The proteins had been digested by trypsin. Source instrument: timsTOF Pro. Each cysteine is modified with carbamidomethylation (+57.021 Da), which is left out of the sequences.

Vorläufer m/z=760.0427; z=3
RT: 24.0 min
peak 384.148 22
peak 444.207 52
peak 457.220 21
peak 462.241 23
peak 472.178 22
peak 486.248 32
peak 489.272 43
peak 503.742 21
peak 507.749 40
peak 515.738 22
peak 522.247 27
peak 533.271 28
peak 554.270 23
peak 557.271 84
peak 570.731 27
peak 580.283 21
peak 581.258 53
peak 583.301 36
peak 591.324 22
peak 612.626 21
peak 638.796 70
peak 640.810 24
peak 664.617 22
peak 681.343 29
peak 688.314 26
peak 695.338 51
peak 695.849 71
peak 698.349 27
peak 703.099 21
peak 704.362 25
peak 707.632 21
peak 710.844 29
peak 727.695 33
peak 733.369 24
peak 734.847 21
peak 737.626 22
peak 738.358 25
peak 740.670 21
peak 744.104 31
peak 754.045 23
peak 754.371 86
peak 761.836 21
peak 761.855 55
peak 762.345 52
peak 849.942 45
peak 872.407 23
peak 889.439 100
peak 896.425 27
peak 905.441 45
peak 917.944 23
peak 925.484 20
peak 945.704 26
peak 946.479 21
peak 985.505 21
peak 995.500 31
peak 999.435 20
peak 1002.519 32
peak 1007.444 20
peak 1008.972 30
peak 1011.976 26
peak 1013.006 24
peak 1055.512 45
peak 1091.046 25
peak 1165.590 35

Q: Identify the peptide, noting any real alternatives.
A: PASSTHPNLHAYLQGNTQVSR
Match confidence: 0.99

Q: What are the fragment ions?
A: 444.207 b5+; 462.241 internal-HPNL; 489.272 y4+; 557.271 b11++; 581.258 b6+; 583.301 y10++; 638.796 b12++; 695.338 b13++; 704.362 y6+; 727.695 y20+++; 754.045 parent-H2O+++; 754.371 parent-NH3+++; 872.407 y8-NH3+; 889.439 y8+; 905.441 b9+; 917.944 y16++; 985.505 y9-NH3+; 1002.519 y9+; 1008.972 b19++; 1055.512 y19++; 1091.046 y20++; 1165.590 y10+